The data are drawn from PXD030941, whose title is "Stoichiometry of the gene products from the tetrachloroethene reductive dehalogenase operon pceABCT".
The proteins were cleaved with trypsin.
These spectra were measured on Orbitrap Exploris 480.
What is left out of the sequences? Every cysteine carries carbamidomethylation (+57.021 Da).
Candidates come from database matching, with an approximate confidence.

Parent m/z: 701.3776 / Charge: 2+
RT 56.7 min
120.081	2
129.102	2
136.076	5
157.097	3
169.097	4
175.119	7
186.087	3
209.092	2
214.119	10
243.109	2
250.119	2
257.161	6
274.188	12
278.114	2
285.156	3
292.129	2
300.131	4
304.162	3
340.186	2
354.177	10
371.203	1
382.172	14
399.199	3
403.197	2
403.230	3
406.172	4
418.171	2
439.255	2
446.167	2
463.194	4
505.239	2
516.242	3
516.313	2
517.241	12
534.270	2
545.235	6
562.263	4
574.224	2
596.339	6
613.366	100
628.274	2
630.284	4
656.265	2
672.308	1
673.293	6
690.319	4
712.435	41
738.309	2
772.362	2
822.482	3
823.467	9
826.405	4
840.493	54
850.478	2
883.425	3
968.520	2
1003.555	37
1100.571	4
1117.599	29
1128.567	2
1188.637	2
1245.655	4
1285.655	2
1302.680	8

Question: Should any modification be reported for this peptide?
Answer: No modifications to list.

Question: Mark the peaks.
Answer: y1 175.119; y2 274.188; y3 403.230; y4 516.313; y5 613.366; y6 712.435; y7 840.493; y8 1003.555; y9 1117.599; y10 1188.637; y11 1245.655; y12 1302.680; b2 157.097; b3 214.119; b4 285.156; b5 399.199; b6 562.263; b7 690.319; b11 1128.567; y2-17 257.161; y5-17 596.339; y7-18 822.482; y7-17 823.467; y9-17 1100.571; y12-17 1285.655; b5-17 382.172; b6-17 545.235; b7-18 672.308; b7-17 673.293; b8-17 772.362; a2 129.102; a5 371.203; a6 534.270; int. AN 186.087; int. GAN 243.109; int. NY-28 250.119; int. NY 278.114; int. YQ 292.129; int. GGAN 300.131; int. PIE 340.186; int. NYQ 406.172; int. VPIE 439.255; int. NYQV 505.239; imm Y 136.076

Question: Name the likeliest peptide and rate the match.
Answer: VGGANYQVPIEVR [99%]